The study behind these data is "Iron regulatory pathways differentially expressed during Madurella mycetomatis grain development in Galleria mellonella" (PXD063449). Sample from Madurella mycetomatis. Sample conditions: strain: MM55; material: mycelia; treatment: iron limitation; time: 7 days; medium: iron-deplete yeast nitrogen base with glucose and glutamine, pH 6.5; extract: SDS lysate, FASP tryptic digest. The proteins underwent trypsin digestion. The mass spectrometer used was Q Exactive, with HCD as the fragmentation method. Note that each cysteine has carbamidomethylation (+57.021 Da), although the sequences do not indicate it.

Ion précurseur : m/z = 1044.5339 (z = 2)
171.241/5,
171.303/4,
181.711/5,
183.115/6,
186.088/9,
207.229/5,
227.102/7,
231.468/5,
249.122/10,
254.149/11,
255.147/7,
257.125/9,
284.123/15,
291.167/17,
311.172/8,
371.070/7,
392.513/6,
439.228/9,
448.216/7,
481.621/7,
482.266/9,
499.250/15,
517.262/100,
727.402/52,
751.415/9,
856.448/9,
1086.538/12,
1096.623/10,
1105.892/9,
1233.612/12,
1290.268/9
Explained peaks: 291.167 y3, 517.262 y5, 727.402 y7, 856.448 y8, 1086.538 y10, 1233.612 y11, 499.250 y5-H2O, 254.149 b3-H2O, 311.172 b4-H2O, 439.228 b6-H2O, 186.088 int(GGA), 227.102 int(EP), 257.125 int(GGAA), 284.123 int(PEG)
Best hit: GTIGGAALDVFETEPLPEGSK
ID confidence: good
PTMs: none
Formula: C92H146N22O33
Precursor error: +5.3 ppm
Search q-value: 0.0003
Protein match: D-2-hydroxyacid dehydrogenase (MMYC01_200854, A0A175WFV9)
Location: 254-274
Organism: Madurella mycetomatis
Measured neutral mass: 2087.053 Da